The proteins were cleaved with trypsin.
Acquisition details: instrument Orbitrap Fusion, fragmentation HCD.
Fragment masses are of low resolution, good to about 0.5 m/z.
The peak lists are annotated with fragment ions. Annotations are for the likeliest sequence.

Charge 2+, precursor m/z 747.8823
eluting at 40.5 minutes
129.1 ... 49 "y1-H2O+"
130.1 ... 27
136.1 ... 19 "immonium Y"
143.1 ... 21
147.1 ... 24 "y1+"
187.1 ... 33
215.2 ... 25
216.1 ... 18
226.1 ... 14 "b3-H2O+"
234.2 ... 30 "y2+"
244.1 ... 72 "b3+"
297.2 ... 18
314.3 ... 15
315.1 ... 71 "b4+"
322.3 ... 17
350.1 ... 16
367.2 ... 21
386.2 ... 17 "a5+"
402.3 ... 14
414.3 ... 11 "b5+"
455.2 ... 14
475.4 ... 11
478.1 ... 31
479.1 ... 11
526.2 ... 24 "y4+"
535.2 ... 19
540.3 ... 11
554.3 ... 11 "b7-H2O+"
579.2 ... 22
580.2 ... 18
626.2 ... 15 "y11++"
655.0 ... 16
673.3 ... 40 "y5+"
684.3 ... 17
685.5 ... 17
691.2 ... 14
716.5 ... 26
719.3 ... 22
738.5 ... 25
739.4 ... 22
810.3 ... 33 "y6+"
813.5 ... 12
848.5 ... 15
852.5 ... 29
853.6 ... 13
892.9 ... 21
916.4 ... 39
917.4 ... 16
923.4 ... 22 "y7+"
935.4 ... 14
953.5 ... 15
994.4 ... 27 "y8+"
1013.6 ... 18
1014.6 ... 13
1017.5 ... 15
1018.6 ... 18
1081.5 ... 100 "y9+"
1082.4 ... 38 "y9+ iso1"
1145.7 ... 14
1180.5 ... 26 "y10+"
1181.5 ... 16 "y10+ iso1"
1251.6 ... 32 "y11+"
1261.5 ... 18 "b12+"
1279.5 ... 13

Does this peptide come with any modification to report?
No, none.

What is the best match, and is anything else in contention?
SGVAVSALHFYESK
Assignment confidence: secure